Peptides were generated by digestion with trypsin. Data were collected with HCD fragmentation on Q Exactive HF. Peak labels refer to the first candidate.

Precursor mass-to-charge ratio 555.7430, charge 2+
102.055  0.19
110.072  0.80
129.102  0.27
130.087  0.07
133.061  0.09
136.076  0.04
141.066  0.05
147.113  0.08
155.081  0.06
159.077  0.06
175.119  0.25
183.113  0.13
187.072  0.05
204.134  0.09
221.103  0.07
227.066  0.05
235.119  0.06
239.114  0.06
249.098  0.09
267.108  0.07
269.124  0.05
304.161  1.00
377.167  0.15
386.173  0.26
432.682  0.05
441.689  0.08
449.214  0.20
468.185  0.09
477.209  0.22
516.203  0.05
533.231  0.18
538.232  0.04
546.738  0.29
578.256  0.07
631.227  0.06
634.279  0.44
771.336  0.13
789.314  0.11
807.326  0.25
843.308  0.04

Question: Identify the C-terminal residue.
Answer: Arginine, symbol R.

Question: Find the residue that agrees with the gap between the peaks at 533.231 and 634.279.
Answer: Observed 101.048, residue mass 101.048, matched to threonine (T).

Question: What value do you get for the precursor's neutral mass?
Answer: The value is 1109.471 Da, the product of (m/z − 1.00728) and 2.

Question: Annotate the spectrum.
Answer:
mz,ion
175.119,y1
304.161,y2
533.231,y4
634.279,y5
771.336,y6
386.173,y6^2
477.209,b4
578.256,b5
807.326,b7
516.203,y4-NH3
377.167,y6-H2O^2
441.689,y7-H2O^2
789.314,b7-H2O
183.113,a2
449.214,a4
546.738,prec-H2O^2
221.103,int HT-H2O
239.114,int HT
249.098,int EH-H2O
267.108,int EH
468.185,int HTND
102.055,imm. E
110.072,imm. H

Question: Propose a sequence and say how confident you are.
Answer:
#1 (-17.03)-QVEHTNDER 0.99

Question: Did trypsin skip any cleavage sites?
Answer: None were missed.